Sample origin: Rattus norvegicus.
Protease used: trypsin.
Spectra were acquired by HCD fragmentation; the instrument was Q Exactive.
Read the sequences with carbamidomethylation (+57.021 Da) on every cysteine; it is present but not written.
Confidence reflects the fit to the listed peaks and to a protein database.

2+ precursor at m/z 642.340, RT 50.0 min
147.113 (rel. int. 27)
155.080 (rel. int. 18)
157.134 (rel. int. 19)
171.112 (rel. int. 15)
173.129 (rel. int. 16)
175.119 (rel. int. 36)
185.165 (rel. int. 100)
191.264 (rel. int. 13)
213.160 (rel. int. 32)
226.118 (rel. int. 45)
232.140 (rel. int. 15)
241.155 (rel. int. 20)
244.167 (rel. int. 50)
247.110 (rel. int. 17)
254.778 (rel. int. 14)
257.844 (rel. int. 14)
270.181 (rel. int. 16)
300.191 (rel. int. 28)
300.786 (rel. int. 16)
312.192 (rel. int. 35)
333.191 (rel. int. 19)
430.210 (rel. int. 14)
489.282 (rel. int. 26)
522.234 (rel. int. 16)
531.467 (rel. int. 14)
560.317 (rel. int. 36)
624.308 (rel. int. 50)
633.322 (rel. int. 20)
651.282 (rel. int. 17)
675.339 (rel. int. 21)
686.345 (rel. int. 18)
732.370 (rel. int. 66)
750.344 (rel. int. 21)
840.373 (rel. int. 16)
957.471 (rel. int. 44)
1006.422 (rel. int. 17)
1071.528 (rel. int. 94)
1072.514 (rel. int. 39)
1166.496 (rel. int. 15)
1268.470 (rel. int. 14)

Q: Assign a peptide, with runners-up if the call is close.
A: VIGGPQGDAGVTGR
Match probability: 99%
Next best: none in contention

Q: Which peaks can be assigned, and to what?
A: 155.080 (internal GP) | 171.112 (internal IG) | 175.119 (y1+) | 185.165 (a2+) | 213.160 (b2+) | 226.118 (internal PQ) | 232.140 (y2+) | 270.181 (b3+) | 333.191 (y3+) | 489.282 (y5+) | 560.317 (y6+) | 633.322 (prec-H2O++) | 675.339 (y7+) | 732.370 (y8+) | 957.471 (y10+) | 1071.528 (y12+)

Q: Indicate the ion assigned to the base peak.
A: It is a2+ at m/z 185.165: the first 2 residues (VI), charge 1+, minus CO.